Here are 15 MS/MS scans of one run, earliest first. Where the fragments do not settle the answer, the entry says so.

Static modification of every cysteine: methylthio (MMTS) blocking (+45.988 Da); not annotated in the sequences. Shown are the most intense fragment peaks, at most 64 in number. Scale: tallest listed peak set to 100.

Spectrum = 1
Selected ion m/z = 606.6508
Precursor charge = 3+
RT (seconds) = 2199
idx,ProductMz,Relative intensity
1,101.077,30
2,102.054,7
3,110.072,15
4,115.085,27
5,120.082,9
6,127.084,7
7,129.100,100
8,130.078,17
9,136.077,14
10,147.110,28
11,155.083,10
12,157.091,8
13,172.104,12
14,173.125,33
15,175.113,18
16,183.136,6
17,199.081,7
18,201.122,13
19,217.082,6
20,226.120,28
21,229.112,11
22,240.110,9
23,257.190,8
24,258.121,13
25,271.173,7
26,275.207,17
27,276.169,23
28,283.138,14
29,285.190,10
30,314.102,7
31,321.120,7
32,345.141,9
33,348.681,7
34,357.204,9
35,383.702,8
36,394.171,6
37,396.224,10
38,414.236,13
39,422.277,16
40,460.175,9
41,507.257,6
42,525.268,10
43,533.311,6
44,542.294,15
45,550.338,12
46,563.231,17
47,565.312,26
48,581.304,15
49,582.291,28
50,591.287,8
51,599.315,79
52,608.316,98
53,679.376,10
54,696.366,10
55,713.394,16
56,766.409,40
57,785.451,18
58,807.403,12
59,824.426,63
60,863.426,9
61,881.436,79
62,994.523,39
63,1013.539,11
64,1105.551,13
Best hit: KGVEQGPQIDSEQFKK (99%)
Precursor mass error: -0.7 ppm
Fragment assignments: b6 = 599.315 | y7 = 881.436 | b8 = 824.426 | y6 = 766.409 | y8 = 994.523 | b6-NH3 = 582.291 | int PQ = 226.120 | int FK = 276.169 | y2 = 275.207 | y3 = 422.277 | b6-H2O = 581.304 | b5 = 542.294 | int QGP = 283.138 | b4 = 414.236 | y9-NH3 = 1105.551 | y4 = 550.338 | b8-NH3 = 807.403 | b3 = 285.190 | int GP = 155.083 | b4-H2O = 396.224 | b5-NH3 = 525.268 | b7 = 696.366 | y5 = 679.376 | imm. F = 120.082 | y7-H2O = 863.426 | int SEQ = 345.141 | imm. E = 102.054 | y4-NH3 = 533.311 | int SE = 217.082

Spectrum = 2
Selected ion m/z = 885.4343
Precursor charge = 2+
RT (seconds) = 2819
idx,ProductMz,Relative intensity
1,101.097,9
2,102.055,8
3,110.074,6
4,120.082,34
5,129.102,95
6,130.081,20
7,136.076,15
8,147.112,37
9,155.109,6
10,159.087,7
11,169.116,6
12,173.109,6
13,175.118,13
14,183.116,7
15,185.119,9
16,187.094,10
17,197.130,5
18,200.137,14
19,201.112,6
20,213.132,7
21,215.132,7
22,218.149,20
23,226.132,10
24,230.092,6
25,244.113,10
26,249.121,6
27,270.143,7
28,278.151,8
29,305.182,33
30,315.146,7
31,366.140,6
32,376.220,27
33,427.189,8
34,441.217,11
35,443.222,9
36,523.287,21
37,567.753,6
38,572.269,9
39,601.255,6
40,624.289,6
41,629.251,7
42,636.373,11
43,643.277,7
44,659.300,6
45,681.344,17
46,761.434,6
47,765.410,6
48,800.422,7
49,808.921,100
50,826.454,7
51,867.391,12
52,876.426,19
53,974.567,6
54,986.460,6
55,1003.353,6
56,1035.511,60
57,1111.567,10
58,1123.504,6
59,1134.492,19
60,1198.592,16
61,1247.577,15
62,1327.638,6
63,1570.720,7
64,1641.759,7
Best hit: KAGGEESGSTTELFASAK (99%)
Precursor mass error: +3.5 ppm
Fragment assignments: y1-H2O = 129.102 | y1 = 147.112 | imm. F = 120.082 | y3 = 305.182 | y4 = 376.220 | y5 = 523.287 | y2 = 218.149 | prec-H2O²⁺ = 876.426 | b12 = 1134.492 | y12 = 1198.592 | b13 = 1247.577 | b2 = 200.137 | y6 = 636.373 | y11 = 1111.567 | b6 = 572.269 | b5 = 443.222 | imm. E = 102.055 | y16 = 1570.720 | b2-NH3 = 183.116 | y17 = 1641.759 | b12²⁺ = 567.753 | b7 = 659.300 | y13 = 1327.638 | b13²⁺ = 624.289 | y7 = 765.410

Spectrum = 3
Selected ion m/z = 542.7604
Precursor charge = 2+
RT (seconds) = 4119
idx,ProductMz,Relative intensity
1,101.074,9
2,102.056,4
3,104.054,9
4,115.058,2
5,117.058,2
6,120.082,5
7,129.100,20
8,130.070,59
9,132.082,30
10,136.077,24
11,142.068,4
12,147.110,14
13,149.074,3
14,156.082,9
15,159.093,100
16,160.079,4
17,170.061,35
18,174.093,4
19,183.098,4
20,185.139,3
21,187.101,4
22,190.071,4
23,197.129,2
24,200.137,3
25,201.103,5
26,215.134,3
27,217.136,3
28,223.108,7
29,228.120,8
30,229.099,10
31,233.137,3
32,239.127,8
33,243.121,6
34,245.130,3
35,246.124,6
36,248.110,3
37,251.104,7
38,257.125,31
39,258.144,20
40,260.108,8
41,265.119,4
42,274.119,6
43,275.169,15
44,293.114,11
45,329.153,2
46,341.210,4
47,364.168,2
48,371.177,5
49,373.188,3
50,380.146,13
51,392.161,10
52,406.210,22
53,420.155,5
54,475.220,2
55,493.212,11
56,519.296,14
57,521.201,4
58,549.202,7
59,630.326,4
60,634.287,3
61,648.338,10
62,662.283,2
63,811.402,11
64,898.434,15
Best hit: WSYELMQK (99%)
Precursor mass error: +0.3 ppm
Fragment assignments: imm. W = 159.093 | imm. Y = 136.077 | y3 = 406.210 | y2-NH3 = 258.144 | y2 = 275.169 | y7 = 898.434 | y4 = 519.296 | int SYE = 380.146 | y6 = 811.402 | y5 = 648.338 | imm. M = 104.054 | a2 = 246.124 | b2 = 274.119 | imm. E = 102.056 | y5-H2O = 630.326 | int LMQ = 373.188

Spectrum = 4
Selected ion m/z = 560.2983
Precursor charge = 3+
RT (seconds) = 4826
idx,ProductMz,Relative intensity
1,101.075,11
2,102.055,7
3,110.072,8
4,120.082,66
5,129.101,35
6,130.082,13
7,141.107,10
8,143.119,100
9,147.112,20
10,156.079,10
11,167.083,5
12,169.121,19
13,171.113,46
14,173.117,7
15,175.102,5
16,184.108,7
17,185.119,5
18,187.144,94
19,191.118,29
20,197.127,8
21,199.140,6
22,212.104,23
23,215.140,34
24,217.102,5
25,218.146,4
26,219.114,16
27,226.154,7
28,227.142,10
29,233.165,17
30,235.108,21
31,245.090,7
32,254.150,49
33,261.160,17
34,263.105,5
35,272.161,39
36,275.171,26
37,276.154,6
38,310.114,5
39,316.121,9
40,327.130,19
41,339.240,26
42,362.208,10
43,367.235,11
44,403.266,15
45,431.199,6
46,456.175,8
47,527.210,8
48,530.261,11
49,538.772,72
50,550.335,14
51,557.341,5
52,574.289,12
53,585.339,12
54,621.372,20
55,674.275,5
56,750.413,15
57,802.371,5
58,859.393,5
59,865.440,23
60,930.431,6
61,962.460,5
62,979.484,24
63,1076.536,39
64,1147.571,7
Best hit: GLTIFAPNDEAFKGAK (99%)
Precursor mass error: +0.3 ppm
Fragment assignments: a2 = 143.119 | int LT-CO = 187.144 | y10²⁺ = 538.772 | imm. F = 120.082 | b3-H2O = 254.150 | b2 = 171.113 | y10 = 1076.536 | b3 = 272.161 | y1-H2O = 129.101 | int LT = 215.140 | int FA-CO = 191.118 | y3 = 275.171 | y9 = 979.484 | int PN = 212.104 | y8 = 865.440 | y1 = 147.112 | y6 = 621.372 | int PND = 327.130 | int IF = 261.160 | int IF-CO = 233.165 | int FA = 219.114 | y7 = 750.413 | y4 = 403.266 | y5 = 550.335 | y11²⁺ = 574.289 | b6-H2O = 585.339 | y10-NH3²⁺ = 530.261 | b4-H2O = 367.235 | int TIF = 362.208 | int PNDE = 456.175 | int LT-H2O = 197.127 | int PNDEA = 527.210 | int PN-CO = 184.108 | imm. E = 102.055 | y11 = 1147.571 | y9-NH3 = 962.460 | int PNDEAF = 674.275

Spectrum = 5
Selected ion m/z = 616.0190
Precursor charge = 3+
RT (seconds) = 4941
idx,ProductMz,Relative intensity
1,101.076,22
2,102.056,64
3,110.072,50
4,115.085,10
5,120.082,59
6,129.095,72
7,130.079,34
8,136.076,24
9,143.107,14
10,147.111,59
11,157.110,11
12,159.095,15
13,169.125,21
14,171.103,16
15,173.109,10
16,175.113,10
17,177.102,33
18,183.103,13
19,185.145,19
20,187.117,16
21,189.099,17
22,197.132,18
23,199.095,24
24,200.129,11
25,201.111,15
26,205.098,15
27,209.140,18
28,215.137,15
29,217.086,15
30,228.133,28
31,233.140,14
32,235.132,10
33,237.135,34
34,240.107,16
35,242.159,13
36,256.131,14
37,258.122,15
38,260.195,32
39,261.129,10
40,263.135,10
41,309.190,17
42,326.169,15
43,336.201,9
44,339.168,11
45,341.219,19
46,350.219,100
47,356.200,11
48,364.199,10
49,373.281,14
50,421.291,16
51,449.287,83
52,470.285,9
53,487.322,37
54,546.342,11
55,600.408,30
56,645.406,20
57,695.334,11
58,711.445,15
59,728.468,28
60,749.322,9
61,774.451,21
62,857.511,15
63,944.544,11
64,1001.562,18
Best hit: LVHVPVEAGSEQINLLK (99%)
Precursor mass error: -0.4 ppm
Fragment assignments: b3 = 350.219 | b4 = 449.287 | imm. E = 102.056 | y1 = 147.111 | imm. H = 110.072 | y4 = 487.322 | y2 = 260.195 | y5 = 600.408 | y6 = 728.468 | b7 = 774.451 | b6 = 645.406 | int INL = 341.219 | y9 = 1001.562 | a4 = 421.291 | y7 = 857.511 | int PVE = 326.169 | y6-NH3 = 711.445 | y3 = 373.281 | b5 = 546.342 | y8 = 944.544 | int VHV = 336.201

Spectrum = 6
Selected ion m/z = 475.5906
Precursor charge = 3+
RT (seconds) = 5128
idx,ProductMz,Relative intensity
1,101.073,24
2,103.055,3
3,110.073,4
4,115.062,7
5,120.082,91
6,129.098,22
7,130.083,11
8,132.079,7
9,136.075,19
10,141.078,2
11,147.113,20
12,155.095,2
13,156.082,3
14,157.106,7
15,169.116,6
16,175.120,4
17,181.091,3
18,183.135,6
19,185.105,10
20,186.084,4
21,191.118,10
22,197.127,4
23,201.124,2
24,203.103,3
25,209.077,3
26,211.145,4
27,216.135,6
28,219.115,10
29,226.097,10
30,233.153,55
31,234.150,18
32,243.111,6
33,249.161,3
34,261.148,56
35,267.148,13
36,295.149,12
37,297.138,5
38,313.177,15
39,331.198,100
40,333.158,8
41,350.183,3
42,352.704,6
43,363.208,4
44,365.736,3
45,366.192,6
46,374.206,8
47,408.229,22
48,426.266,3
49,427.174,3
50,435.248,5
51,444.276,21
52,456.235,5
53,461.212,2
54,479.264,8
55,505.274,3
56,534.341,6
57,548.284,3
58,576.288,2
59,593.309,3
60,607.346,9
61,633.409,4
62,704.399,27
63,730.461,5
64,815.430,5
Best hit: IFFANQPYLPSK (99%)
Precursor mass error: -0.0 ppm
Fragment assignments: y3 = 331.198 | imm. F = 120.082 | y6 = 704.399 | b3 = 408.229 | y1 = 147.113 | imm. Y = 136.075 | int FA = 219.115 | int FA-CO = 191.118 | y5 = 607.346 | int PYL = 374.206 | int FAN = 333.158 | b4 = 479.264 | int NQ = 243.111 | y6²⁺ = 352.704 | y2-H2O = 216.135 | y7-NH3 = 815.430 | int LP = 211.145 | b5 = 593.309 | int FANQ = 461.212 | b5-NH3 = 576.288

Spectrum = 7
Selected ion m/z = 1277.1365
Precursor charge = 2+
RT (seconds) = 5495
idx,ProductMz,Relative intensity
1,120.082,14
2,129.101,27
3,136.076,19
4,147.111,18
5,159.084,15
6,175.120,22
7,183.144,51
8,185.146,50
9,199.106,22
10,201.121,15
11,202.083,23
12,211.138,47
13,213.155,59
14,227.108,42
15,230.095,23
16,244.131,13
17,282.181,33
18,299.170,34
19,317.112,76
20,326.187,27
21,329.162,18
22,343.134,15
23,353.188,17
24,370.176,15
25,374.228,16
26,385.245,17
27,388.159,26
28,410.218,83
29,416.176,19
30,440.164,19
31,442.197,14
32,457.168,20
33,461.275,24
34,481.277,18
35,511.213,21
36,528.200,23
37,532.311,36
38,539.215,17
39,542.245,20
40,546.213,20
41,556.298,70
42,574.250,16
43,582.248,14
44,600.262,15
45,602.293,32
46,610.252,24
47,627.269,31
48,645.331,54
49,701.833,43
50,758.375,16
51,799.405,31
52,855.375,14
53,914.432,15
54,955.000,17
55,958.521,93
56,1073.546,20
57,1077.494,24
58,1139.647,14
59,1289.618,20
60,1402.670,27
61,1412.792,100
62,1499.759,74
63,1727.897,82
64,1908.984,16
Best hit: SNDVSAAPIAQPLSEDPTDIASNIK (99%)
Precursor mass error: -0.8 ppm
Fragment assignments: y9 = 958.521 | b3 = 317.112 | y14 = 1499.759 | y5 = 532.311 | int API = 282.181 | b7-H2O = 627.269 | y1-H2O = 129.101 | y4 = 461.275 | b2 = 202.083 | y12 = 1289.618 | y10 = 1073.546 | int PLSED = 542.245 | b4 = 416.176 | y1 = 147.111 | y18²⁺ = 955.000 | b6 = 574.250 | y18 = 1908.984

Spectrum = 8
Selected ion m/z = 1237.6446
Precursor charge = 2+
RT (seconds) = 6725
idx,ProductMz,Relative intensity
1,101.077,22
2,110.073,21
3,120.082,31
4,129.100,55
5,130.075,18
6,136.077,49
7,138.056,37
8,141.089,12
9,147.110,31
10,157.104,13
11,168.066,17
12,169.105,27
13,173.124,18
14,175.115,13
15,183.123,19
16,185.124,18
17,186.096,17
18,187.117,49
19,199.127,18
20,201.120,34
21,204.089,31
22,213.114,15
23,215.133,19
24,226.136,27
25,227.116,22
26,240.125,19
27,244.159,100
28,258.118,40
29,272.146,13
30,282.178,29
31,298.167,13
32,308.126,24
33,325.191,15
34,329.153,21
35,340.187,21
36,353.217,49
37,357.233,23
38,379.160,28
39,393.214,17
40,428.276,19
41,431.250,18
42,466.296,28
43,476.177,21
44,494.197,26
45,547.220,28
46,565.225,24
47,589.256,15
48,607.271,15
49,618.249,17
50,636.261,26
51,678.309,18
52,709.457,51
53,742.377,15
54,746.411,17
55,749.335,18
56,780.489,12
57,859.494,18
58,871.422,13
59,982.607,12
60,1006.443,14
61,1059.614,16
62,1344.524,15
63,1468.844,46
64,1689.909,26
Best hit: ISGYADAAQEPELFTTAPALAIPK (90%)
Precursor mass error: +0.2 ppm
Fragment assignments: y7 = 709.457 | int APAL = 353.217 | imm. Y = 136.077 | y14 = 1468.844 | b2 = 201.120 | imm. F = 120.082 | int PAL = 282.178 | int SGYA = 379.160 | int PEL = 340.187 | b7 = 678.309 | b8 = 749.335 | b6-H2O = 589.256 | b6 = 607.271 | b10 = 1006.443 | y10 = 982.607 | y8 = 780.489

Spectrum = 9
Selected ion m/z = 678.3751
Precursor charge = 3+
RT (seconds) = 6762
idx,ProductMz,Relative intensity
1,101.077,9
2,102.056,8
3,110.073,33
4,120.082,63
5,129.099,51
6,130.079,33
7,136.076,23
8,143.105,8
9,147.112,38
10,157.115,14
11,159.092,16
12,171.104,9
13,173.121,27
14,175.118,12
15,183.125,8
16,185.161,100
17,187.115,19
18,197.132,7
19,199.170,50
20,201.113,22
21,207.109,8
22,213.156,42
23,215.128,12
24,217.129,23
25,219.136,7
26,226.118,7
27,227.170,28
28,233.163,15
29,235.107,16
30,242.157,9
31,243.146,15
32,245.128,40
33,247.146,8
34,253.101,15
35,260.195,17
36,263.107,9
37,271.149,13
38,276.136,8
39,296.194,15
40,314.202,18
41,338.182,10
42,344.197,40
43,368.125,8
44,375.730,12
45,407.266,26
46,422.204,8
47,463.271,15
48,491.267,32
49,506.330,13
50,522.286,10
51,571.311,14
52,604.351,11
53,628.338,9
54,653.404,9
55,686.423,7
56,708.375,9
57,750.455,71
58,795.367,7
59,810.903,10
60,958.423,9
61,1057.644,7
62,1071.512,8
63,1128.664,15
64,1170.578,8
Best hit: LVTVDDHKDFIPFVFIK (50%); else LVTVHDDKDFIPFVFIK (40%)
Fragment assignments, taking the likeliest candidate: y6 = 750.455 | imm. F = 120.082 | b2 = 213.156 | int PFV = 344.197 | y1 = 147.112 | imm. H = 110.073 | int PFVF = 491.267 | y3 = 407.266 | b3 = 314.202 | y2 = 260.195 | b3-H2O = 296.194 | y4 = 506.330 | y6²⁺ = 375.730 | int PFVFI = 604.351 | y5 = 653.404 | b10 = 1170.578

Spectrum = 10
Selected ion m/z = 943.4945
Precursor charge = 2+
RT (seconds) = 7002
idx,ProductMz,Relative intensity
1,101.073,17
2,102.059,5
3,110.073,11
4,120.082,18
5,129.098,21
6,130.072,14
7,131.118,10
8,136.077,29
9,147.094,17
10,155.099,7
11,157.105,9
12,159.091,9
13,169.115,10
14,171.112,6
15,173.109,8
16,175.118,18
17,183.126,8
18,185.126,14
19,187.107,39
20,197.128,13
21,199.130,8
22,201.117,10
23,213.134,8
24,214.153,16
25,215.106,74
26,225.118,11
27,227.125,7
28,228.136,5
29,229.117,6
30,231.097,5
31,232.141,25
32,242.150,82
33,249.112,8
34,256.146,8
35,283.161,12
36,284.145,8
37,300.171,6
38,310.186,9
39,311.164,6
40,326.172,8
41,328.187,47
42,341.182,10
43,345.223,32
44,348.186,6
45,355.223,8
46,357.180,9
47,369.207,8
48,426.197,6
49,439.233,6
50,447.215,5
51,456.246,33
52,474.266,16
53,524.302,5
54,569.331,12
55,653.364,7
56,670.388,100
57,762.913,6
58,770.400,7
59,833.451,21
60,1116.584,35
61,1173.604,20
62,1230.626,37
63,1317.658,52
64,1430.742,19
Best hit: DVIQLSGGPWYPVELGR (99%)
Precursor mass error: +0.6 ppm
Fragment assignments: y6 = 670.388 | int IQ = 242.150 | y12 = 1317.658 | b3 = 328.187 | a2 = 187.107 | y11 = 1230.626 | y9 = 1116.584 | b4 = 456.246 | y3 = 345.223 | imm. Y = 136.077 | y2 = 232.141 | y7 = 833.451 | y10 = 1173.604 | y13 = 1430.742 | y1 = 175.118 | y4 = 474.266 | int IQ-CO = 214.153 | int PV = 197.128 | b5 = 569.331 | imm. W = 159.091 | int PVE = 326.172 | b8 = 770.400 | y6-NH3 = 653.364 | int VE = 229.117 | int LG = 171.112

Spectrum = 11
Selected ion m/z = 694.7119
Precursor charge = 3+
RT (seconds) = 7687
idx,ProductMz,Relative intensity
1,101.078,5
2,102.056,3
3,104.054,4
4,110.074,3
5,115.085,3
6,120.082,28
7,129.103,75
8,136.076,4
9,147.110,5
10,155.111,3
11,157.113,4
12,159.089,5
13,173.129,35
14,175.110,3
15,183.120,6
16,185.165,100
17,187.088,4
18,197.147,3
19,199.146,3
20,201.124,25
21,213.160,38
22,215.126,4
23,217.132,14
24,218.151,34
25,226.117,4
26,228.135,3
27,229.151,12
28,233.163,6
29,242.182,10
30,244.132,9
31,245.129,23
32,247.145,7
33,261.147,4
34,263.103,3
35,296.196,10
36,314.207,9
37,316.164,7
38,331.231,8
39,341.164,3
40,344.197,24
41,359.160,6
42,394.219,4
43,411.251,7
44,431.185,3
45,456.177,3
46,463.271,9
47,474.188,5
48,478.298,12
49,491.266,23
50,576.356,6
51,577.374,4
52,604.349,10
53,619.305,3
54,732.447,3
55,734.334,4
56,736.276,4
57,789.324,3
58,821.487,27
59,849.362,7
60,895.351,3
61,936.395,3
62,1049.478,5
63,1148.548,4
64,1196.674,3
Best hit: LVTVDDDKDFIPFVFIKA (50%); else LVTVDDDKDFLPFVFIKA (50%)
Fragment assignments, taking the likeliest candidate: a2 = 185.165 | b2 = 213.160 | y2 = 218.151 | imm. F = 120.082 | y7 = 821.487 | y2-NH3 = 201.124 | int PFV = 344.197 | int PF = 245.129 | int PFVF = 491.266 | int PF-CO = 217.132 | y4 = 478.298 | int PFVFI = 604.349 | b3-H2O = 296.196 | int DK = 244.132 | b3 = 314.207 | y3 = 331.231 | int FV = 247.145 | y7²⁺ = 411.251 | y5 = 577.374 | b10 = 1148.548 | y10 = 1196.674 | int DF = 263.103 | int PFVFIK = 732.447

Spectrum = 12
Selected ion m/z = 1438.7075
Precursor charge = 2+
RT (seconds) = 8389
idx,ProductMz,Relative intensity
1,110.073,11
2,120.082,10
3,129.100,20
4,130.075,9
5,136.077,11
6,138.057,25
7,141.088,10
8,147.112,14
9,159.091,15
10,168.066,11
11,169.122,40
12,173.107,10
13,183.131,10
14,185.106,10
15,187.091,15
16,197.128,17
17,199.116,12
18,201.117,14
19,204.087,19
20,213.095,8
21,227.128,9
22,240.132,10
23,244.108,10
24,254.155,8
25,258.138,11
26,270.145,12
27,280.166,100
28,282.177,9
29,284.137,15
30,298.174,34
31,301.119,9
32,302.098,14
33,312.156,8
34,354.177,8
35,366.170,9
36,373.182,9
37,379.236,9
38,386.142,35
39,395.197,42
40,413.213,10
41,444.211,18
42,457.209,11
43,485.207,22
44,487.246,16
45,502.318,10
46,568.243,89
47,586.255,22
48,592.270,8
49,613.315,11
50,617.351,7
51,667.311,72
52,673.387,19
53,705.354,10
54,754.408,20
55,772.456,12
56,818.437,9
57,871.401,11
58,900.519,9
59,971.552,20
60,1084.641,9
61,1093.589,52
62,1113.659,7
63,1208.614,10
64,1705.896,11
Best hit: (ac)-MDPVTVWGNEPLSTVDPEIHDLIEK (90%)
Precursor mass error: +1.9 ppm
Fragment assignments: int PVT-H2O = 280.166 | b5-H2O = 568.243 | b6-H2O = 667.311 | y9 = 1093.589 | b3 = 386.142 | int PVT = 298.174 | b5 = 586.255 | b4 = 485.207 | y6 = 754.408 | imm. W = 159.091 | y1 = 147.112 | int PLSTVD = 613.315 | a4 = 457.209 | y15 = 1705.896 | imm. H = 110.073 | b7 = 871.401 | int PEIHDL = 705.354 | y4 = 502.318 | y10 = 1208.614 | int PEIHD = 592.270 | int DPV = 312.156 | y5 = 617.351

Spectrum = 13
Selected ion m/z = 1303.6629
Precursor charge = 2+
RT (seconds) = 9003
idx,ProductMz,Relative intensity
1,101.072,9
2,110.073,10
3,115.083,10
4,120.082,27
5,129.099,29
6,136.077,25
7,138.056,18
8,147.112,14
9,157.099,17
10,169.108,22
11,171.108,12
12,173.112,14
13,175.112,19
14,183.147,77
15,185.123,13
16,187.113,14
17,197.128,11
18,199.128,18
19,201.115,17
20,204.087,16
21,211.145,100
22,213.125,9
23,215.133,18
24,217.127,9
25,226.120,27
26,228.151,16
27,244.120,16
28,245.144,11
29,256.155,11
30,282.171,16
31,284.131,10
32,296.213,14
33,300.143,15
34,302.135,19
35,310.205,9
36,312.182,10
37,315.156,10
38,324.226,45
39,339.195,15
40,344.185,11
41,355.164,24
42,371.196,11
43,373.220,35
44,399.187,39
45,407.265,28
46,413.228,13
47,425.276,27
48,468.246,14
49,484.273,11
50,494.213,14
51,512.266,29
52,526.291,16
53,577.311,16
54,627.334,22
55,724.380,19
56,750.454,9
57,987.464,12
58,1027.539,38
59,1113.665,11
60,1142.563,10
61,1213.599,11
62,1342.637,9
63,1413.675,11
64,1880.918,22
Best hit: SDVPIITPQELAEADGFVFGFPTR (99%)
Precursor mass error: +1.9 ppm
Fragment assignments: int PII = 324.226 | b4 = 399.187 | y9 = 1027.539 | y3 = 373.220 | b5 = 512.266 | int PIIT = 425.276 | imm. F = 120.082 | int PQE = 355.164 | y17 = 1880.918 | b3 = 302.135 | y6 = 724.380 | y5 = 577.311 | int PQEL = 468.246 | y13 = 1413.675 | a4 = 371.196 | y11 = 1213.599 | a5 = 484.273 | y10 = 1142.563 | imm. Q = 101.072 | y12 = 1342.637

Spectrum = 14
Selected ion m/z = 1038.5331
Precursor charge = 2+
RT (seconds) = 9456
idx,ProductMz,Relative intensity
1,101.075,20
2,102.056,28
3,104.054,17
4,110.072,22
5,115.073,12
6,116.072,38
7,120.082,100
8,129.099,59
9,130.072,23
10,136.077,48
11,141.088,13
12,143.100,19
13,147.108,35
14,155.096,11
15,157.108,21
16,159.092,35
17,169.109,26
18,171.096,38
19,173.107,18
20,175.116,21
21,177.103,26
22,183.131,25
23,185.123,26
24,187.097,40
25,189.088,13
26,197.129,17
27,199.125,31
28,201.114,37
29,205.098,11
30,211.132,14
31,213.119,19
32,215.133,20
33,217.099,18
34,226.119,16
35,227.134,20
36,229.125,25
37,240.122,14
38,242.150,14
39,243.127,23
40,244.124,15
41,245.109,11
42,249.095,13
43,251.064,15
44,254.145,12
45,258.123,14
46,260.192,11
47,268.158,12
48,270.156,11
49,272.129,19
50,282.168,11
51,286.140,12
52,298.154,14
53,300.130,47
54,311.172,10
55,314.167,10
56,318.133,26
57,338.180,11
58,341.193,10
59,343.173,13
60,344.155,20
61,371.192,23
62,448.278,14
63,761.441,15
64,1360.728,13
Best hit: TSEVGEIEEELVAEISTLK (90%)
Precursor mass error: -0.2 ppm
Fragment assignments: imm. E = 102.056 | b3 = 318.133 | y7 = 761.441 | y4 = 448.278 | y12 = 1360.728 | b2 = 189.088

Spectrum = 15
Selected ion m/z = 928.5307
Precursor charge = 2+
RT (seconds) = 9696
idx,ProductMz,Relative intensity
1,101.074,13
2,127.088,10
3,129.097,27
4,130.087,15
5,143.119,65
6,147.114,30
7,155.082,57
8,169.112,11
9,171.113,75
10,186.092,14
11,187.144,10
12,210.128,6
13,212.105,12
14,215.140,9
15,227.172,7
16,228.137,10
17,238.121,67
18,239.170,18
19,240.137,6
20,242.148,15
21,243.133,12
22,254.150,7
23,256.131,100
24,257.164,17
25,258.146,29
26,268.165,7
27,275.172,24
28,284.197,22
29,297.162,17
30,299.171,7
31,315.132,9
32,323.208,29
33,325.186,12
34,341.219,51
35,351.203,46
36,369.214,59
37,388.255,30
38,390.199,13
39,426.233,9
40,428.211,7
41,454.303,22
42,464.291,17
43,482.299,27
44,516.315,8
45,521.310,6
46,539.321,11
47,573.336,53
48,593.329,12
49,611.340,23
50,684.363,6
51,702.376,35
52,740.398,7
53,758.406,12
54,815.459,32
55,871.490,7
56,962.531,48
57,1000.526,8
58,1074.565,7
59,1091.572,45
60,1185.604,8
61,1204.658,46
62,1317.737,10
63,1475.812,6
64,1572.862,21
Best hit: GIIPGTILEFLEGQLQK (98%)
Precursor mass error: +0.7 ppm
Fragment assignments: int PGT = 256.131 | b2 = 171.113 | int PGT-H2O = 238.121 | a2 = 143.119 | int IPGT = 369.214 | int PG = 155.082 | y5 = 573.336 | y8 = 962.531 | y10 = 1204.658 | y9 = 1091.572 | y6 = 702.376 | y7 = 815.459 | y1 = 147.114 | y3 = 388.255 | y2-NH3 = 258.146 | int PGTIL = 482.299 | y2 = 275.172 | int PGTILE = 611.340 | b3 = 284.197 | y14 = 1572.862 | y1-NH3 = 130.087 | int QL = 242.148 | int LE = 243.133 | b6 = 539.321 | y11 = 1317.737 | int TI-CO = 187.144 | int PG-CO = 127.088 | int TI = 215.140 | int EGQ = 315.132 | y4 = 516.315 | int IPG = 268.165 | int GQL = 299.171 | int LEGQ = 428.211 | y13 = 1475.812 | b6-H2O = 521.310 | y6-H2O = 684.363

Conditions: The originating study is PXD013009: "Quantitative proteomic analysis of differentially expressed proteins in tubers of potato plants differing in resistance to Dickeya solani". Sample from Solanum tuberosum. The study compares tuber proteomes of potato cultivars and diploid Solanum hybrid clones that are highly resistant or susceptible to the soft-rot bacterium Dickeya solani. Tubers were wounded and inoculated with bacteria, mock-inoculated with water, or left intact, and sampled 8 hours later for label-free proteomics. Lyophilized tuber tissue solubilized in ammonium bicarbonate/SDS, acetone precipitated, Lys-C and trypsin digested; nanoACQUITY BEH C18 nano-LC (5-35% acetonitrile, 180 min) coupled to Q Exactive, data-dependent MS/MS. Sample conditions: material: tuber tissue. Peptides were produced with trypsin as the protease. Instrument of acquisition: Q Exactive.